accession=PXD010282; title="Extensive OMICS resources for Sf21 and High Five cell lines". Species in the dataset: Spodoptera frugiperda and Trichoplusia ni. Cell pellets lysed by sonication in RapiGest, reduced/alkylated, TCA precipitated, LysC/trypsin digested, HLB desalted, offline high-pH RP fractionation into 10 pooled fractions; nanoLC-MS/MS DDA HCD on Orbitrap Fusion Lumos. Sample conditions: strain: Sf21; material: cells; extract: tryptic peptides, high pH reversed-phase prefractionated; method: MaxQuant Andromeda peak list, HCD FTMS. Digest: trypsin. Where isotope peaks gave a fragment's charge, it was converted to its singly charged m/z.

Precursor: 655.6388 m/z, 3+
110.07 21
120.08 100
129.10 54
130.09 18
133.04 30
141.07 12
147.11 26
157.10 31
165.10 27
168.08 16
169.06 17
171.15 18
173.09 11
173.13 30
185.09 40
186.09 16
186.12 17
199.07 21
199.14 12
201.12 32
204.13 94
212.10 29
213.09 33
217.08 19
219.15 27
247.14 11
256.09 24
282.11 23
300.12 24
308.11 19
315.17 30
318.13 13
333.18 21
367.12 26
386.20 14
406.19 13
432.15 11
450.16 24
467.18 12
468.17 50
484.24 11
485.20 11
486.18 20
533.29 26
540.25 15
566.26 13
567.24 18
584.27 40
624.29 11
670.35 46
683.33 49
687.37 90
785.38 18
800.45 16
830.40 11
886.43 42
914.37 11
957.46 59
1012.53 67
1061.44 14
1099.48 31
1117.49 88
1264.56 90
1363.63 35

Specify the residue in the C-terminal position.
Lysine (K).

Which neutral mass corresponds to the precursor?
1963.895 Da, where the mass equals 3 times (m/z − 1.00728).

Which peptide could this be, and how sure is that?
QGSETVVFC[Carbamidomethyl]ATDHSIEGK [0.99]

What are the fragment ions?
y1 at 147.11 | y2 at 204.13 | y3 at 333.18 | y5 at 533.29 | y6 at 670.35 | y7 at 785.38 | y8 at 886.43 | y9 at 957.46 | y10 at 1117.49 | y11 at 1264.56 | y12 at 1363.63 | b2 at 186.09 | y1-H2O at 129.10 | y1-NH3 at 130.09 | y2-H2O at 186.12 | y3-H2O at 315.17 | y10-H2O at 1099.48 | b2-H2O at 168.08 | b2-NH3 at 169.06 | b3-NH3 at 256.09 | b5-H2O at 485.20 | b5-NH3 at 486.18 | b6-H2O at 584.27 | b7-H2O at 683.33 | b8-H2O at 830.40 | internal-VV-CO at 171.15 | internal-AT at 173.09 | internal-TV-CO at 173.13 | internal-SE-H2O at 199.07 | internal-VV at 199.14 | internal-TV at 201.12 | internal-SE at 217.08 | internal-VF-CO at 219.15 | internal-VF at 247.14 | internal-SET-H2O at 300.12 | internal-FC[Carbamidomethyl] at 308.11 | internal-SET at 318.13 | H immonium at 110.07 | F immonium at 120.08 | C(cam) immonium at 133.04

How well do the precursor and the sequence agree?
The calculated m/z comes out at 655.6388, for an error of 0.0 ppm.

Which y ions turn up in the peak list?
y1, y2, y3, y5, y6, y7, y8, y9, y10, y11 and y12.